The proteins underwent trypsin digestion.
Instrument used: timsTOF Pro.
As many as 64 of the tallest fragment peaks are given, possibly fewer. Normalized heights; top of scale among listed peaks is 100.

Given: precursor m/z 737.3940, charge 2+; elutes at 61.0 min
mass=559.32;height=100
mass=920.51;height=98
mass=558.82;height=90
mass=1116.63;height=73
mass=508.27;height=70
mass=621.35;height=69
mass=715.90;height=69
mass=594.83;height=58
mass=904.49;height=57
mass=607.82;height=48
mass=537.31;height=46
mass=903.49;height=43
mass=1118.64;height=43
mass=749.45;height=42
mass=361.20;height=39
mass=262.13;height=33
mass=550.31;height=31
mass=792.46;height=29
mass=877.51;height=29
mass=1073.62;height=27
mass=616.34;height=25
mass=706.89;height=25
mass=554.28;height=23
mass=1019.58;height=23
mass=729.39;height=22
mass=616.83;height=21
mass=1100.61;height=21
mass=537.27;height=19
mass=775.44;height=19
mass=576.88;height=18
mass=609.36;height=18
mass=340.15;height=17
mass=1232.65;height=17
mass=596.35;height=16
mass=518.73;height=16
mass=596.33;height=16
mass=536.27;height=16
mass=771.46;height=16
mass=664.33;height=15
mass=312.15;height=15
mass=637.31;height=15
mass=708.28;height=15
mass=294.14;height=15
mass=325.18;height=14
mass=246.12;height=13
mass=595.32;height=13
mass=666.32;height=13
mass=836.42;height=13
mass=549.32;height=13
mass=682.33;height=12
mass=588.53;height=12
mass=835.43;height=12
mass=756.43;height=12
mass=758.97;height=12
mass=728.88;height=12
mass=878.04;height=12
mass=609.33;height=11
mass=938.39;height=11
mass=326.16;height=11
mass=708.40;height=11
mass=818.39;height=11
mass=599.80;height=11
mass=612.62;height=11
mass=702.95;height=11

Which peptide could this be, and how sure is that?
ELDPVQK(+43.01)LFVDK
P(correct): 90%

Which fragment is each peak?
262.13: y2 | 361.20: y3 | 508.27: y4 | 621.35: y5 | 792.46: y6 | 920.51: y7 | 1019.58: y8 | 1116.63: y9 | 558.82: y9++ | 616.34: y10++ | 554.28: b5 | 682.33: b6 | 775.44: y6-NH3 | 903.49: y7-NH3 | 550.31: y9-NH3++ | 607.82: y10-NH3++ | 340.15: b3-H2O | 536.27: b5-H2O | 664.33: b6-H2O | 835.43: b7-H2O | 836.42: b7-NH3 | 728.88: prec-NH3++ | 312.15: int. DPV | 756.43: int. PVQK(+43.01)LF | 559.32: y9++ 13C

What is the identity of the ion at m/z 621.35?
The m/z 621.35 peak is y5, meaning the last 5 residues (LFVDK), charge 1+.

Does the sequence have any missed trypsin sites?
None.

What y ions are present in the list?
y2, y3, y4, y5, y6, y7, y8, y9 and y10.